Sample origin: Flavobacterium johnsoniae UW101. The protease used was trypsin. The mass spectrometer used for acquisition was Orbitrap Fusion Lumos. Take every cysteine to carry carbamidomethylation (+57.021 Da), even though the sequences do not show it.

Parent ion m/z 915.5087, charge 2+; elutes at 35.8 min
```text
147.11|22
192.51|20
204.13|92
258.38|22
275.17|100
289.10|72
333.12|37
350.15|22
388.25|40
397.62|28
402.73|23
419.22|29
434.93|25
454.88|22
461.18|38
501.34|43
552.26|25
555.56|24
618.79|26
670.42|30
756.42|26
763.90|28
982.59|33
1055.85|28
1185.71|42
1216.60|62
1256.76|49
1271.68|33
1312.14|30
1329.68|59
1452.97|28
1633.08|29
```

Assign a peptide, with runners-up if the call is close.
* TACQLAQSKDIILIAGK - 0.99

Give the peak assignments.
{"y3": 275.17, "y2": 204.13, "int CQ": 289.10, "b11": 1216.60, "b12": 1329.68, "y12": 1256.76, "y5": 501.34, "y11": 1185.71, "y4": 388.25, "b4": 461.18, "b3": 333.12, "b10^2": 552.26, "y1": 147.11}

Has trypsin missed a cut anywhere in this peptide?
It contains 1, located after K9.

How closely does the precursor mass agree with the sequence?
Using the theoretical m/z of 915.5113, one obtains an error of -2.9 ppm.

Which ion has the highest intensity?
The signal at m/z 275.17 corresponds to y3, namely the last 3 residues (AGK), charge 1+.